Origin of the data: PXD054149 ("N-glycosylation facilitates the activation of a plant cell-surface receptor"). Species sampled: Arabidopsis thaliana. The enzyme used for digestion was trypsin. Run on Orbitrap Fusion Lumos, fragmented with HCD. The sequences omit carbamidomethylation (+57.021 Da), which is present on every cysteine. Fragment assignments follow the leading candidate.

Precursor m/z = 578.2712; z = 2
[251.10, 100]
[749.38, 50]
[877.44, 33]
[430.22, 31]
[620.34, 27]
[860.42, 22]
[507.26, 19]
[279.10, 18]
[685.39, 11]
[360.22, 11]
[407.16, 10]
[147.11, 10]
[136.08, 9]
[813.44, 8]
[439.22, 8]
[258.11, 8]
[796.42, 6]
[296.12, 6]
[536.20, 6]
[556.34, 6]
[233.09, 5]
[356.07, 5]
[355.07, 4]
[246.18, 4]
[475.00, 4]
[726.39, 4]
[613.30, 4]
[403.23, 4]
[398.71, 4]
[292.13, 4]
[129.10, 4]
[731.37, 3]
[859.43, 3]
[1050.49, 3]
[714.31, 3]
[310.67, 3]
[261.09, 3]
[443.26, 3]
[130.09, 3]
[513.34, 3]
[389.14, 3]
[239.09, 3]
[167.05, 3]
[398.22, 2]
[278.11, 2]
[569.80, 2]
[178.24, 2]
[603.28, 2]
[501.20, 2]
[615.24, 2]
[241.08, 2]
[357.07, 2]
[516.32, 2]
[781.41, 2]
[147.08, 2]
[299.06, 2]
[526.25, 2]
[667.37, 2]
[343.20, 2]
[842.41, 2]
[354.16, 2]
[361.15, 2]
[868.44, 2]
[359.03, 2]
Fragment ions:
* 147.11 = y1
* 246.18 = y2
* 360.22 = y3
* 507.26 = y4
* 620.34 = y5
* 310.67 = y5^2+
* 749.38 = y6
* 877.44 = y7
* 439.22 = y7^2+
* 279.10 = b2
* 407.16 = b3
* 536.20 = b4
* 129.10 = y1-H2O
* 130.09 = y1-NH3
* 343.20 = y3-NH3
* 443.26 = y4-CH4SO
* 556.34 = y5-CH4SO
* 685.39 = y6-CH4SO
* 731.37 = y6-H2O
* 813.44 = y7-CH4SO
* 859.43 = y7-H2O
* 860.42 = y7-NH3
* 430.22 = y7-H2O^2+
* 261.09 = b2-H2O
* 389.14 = b3-H2O
* 251.10 = a2
* 258.11 = internal QE
* 292.13 = internal YQ
* 361.15 = internal M[Oxidation]NV
* 136.08 = immonium Y
Sequence: DYQELM[Oxidation]NVK, almost certain
Precursor mass error: +0.1 ppm | Backbone bonds with an ion: 7 of 8 | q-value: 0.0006 | Observed mass: 1154.528 Da | Order taken from the database: D1-Y2